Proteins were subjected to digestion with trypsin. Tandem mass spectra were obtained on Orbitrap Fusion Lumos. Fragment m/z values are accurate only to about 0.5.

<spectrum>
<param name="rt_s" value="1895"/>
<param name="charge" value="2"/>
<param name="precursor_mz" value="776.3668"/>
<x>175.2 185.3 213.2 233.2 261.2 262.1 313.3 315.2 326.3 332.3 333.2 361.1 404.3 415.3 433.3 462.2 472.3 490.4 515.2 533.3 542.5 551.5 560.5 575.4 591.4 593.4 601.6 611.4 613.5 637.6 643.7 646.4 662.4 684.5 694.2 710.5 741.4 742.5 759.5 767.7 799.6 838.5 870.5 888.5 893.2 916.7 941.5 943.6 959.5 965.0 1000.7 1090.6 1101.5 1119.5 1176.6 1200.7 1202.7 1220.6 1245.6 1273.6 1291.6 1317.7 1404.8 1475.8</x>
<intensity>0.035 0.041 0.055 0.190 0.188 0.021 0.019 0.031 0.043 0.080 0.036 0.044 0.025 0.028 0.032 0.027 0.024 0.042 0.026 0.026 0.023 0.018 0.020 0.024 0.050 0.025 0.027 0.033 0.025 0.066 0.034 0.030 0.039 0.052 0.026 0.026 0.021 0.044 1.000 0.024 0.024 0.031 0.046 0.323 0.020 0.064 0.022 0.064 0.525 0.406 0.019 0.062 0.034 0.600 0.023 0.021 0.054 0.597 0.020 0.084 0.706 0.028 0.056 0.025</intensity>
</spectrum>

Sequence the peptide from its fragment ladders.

The precursor at m/z 776.3668, charge 2+, has a neutral mass of 1550.719 Da.

y ions: C-terminus first, starting mass water plus a proton (19.018):
y1 175.2: +156.2 = R
y3 490.4: +315.2 = maybe E + W; order not shown
y4 591.4: +101.0 = T
y5 662.4: +71.0 = A
y6 759.5: +97.1 = P
y7 888.5: +129.0 = E
y8 959.5: +71.0 = A
y9 1119.5: +160.0 = C(+57.02)
y10 1220.6: +101.1 = T
y11 1291.6: +71.0 = A
y12 1404.8: +113.2 = L/I
From the last y ion to the intact peptide (MH+): 146.9 = F

b series, N-terminal end first, starting from the mass of a proton (1.007):
b2 261.2: +260.2 = maybe E + M, or F + L/I, or L/I + M(+15.99), or P + Y; order not shown
b3 332.3: +71.1 = A
b4 433.3: +101.0 = T
b5 593.4: +160.1 = C(+57.02)

These singly charged ions give only part of the sequence: FLATC[Carbamidomethyl]AEPAT[315.2 Da]R. Each L may be isoleucine.

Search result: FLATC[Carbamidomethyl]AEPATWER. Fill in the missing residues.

The gap of 315.2 is WE, calculated 315.122.
The whole peptide comes to 1550.719 Da, against 1550.719 measured.

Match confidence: 0.99
Peak identities:
759.5 y_6
1291.6 y_11
1119.5 y_9
1220.6 y_10
959.5 y_8
888.5 y_7
233.2 a_2
261.2 b_2
1273.6 y_11-H2O
332.3 b_3
943.6 b_9-H2O
1404.8 y_12
1202.7 y_10-H2O
591.4 y_4
870.5 y_7-H2O
742.5 y_6-NH3
490.4 y_3
662.4 y_5
175.2 y_1
1101.5 y_9-H2O
433.3 b_4
315.2 b_3-NH3
415.3 b_4-H2O
593.4 b_5
575.4 b_5-H2O
472.3 y_3-H2O
941.5 y_8-H2O
741.4 y_6-H2O
560.5 y_9++